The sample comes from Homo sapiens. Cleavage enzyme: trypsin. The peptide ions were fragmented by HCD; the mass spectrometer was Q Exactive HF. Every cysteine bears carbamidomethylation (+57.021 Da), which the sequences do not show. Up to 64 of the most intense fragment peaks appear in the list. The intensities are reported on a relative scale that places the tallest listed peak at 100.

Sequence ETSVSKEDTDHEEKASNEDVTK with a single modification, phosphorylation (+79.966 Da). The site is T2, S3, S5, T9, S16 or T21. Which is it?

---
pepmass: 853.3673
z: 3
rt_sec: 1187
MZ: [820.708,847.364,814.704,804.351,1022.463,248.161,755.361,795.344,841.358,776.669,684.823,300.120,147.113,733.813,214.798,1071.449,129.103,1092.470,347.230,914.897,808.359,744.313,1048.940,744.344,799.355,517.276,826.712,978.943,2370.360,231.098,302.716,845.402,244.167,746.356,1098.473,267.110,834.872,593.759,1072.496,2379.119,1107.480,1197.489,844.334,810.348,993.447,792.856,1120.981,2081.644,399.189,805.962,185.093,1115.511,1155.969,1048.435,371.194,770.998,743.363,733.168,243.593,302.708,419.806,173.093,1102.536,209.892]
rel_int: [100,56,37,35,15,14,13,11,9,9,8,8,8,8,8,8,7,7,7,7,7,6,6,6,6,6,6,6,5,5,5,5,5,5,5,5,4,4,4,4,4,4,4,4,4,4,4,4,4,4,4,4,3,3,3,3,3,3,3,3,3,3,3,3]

Localization to S16 is in line with y2 at 248.161 and y3 at 347.230; localization to T21 is not. For y12²⁺ at 733.813, b14²⁺ at 808.359 and b10 at 1092.470, S16 gives a match and placement on T9 gives none. Localization to S16 is in line with y12²⁺ at 733.813, b14²⁺ at 808.359 and b10 at 1092.470; localization to S5 is not. The modified site is S16, giving ETSVSKEDTDHEEKAS[+79.9663]NEDVTK.

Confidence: confident
Peak assignments:
820.708	precursor-H3PO4³⁺
847.364	precursor-H2O³⁺
1022.463	y18-H3PO4²⁺
248.161	y2
776.669	y20³⁺
684.823	y12-H3PO4²⁺
300.120	b3-H2O
147.113	y1
733.813	y12²⁺
1071.449	y18²⁺
129.103	y1-H2O
1092.470	b10
347.230	y3
914.897	y16-H3PO4²⁺
808.359	b14²⁺
744.313	b13²⁺
744.344	b7-NH3
799.355	b14-H2O²⁺
978.943	y17-H3PO4²⁺
231.098	b2
845.402	y8-H3PO4
267.110	int. HE
834.872	b15-H2O²⁺
1197.489	b21-H2O²⁺
810.348	y21³⁺
792.856	y14-H3PO4²⁺
1120.981	y19²⁺
399.189	b4-H2O
1115.511	y20-H3PO4²⁺
1155.969	b20²⁺
743.363	b7-H2O
1102.536	y10-H3PO4